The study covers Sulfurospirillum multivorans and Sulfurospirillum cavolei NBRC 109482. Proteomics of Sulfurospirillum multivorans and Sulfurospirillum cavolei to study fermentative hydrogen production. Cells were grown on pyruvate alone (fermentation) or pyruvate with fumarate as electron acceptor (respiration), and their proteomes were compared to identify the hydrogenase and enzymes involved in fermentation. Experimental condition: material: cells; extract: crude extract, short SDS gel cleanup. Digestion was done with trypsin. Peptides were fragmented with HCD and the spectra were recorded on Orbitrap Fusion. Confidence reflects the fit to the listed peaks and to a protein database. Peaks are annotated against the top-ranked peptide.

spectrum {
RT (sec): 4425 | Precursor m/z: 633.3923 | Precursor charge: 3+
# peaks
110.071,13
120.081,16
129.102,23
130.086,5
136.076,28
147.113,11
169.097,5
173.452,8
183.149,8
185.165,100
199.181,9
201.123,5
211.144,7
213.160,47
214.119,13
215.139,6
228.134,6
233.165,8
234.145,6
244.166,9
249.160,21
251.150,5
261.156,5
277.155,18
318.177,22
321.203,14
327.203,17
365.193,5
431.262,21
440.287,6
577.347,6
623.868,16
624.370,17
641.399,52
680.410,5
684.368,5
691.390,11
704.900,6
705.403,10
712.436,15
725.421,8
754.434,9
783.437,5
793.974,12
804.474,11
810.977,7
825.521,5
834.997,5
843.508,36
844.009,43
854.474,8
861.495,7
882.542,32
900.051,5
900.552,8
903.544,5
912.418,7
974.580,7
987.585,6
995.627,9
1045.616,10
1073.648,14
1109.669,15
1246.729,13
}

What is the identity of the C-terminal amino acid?
K = lysine.

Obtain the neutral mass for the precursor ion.
Computed: 1897.155 Da. Method: (m/z − 1.00728) × 3.

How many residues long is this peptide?
Residue count: 18.

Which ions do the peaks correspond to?
110.071,imm(H)
129.102,y_1-H2O
130.086,y_1-NH3
147.113,y_1
169.097,int. AP
183.149,int. PI-CO
185.165,a_2
211.144,int. PI
213.160,b_2
214.119,int. VN
228.134,int. NL
251.150,int. IH
261.156,y_2
318.177,y_3
321.203,y_6(2+)
327.203,int. IVN
365.193,int. IHN
431.262,y_4
440.287,int. IVNL
623.868,y_12(2+)
624.370,y_6-NH3
641.399,y_6
680.410,y_13(2+)
712.436,y_7
793.974,y_15(2+)
825.521,y_8
834.997,y_16-NH3(2+)
843.508,y_16(2+)
844.009,y_16(2+) M+1
882.542,y_9
900.051,y_17(2+)
900.552,y_17(2+) M+1
903.544,b_8
995.627,y_10
1073.648,b_10
1109.669,y_11
1246.729,y_12

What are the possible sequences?
VIVNLIHNIGLAPIIGNK (confidence 99%)

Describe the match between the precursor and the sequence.
With a calculated m/z of 633.3910, the error comes to +2.0 ppm.

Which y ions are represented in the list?
y1, y2, y3, y4, y6, y7, y8, y9, y10, y11, y12, y13, y15, y16 and y17.

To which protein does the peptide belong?
EAL domain-containing regulatory protein (SMUL_2373, A0AA86ANF7, Sulfurospirillum multivorans), residues 45 to 62.

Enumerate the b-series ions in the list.
b2, b8 and b10.